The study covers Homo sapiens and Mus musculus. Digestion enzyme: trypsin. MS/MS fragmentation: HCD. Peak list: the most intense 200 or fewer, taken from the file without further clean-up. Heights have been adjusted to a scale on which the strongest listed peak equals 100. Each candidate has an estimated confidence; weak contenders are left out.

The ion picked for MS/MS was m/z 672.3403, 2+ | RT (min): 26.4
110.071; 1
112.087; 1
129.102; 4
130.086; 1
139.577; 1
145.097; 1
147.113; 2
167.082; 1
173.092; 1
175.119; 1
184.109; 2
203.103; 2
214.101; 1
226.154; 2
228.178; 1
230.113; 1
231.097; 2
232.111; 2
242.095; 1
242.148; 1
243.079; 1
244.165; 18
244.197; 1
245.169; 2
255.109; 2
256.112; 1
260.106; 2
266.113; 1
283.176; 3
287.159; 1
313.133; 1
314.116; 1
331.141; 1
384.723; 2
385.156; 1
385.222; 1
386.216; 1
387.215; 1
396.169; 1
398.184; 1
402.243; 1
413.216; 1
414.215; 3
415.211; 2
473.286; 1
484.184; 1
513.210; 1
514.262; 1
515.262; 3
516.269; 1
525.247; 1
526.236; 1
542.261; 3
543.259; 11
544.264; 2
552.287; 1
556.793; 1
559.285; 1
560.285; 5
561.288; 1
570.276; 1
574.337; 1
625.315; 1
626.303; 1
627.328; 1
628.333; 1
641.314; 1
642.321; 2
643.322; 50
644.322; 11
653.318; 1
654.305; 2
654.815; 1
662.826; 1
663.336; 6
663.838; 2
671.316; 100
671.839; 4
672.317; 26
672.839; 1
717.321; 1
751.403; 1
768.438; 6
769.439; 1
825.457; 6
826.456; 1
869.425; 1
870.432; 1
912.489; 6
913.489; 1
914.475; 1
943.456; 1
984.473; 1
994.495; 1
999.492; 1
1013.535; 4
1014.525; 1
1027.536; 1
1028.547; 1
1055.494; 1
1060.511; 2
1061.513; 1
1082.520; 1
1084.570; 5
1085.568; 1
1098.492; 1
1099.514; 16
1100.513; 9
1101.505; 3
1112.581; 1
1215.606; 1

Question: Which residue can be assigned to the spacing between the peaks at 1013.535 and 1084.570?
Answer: The gap amounts to 71.035; the matching residue is alanine (A) at residue mass 71.037.

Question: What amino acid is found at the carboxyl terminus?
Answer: R = arginine.

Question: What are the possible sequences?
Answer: QMATSGPPTAGGLR, 0.99

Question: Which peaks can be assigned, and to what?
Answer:
imm(R-NH3) 112.087
y1 175.119
int(TAG) 230.113
a2 232.111
b2-H2O 242.095
b2-NH3 243.079
b2 260.106
b3-H2O 313.133
b3-NH3 314.116
b3 331.141
y8 2+ 384.723
y8 2+ isotope 385.222
y4 402.243
y5 473.286
y6 574.337
precursor-H2O 2+ 663.336
precursor-H2O 2+ isotope 663.838
y8-NH3 751.403
y8 768.438
y8 isotope 769.439
y9 825.457
y9 isotope 826.456
y10 912.489
y10 isotope 913.489
y11 1013.535
y12 1084.570
y12 isotope 1085.568
y13 1215.606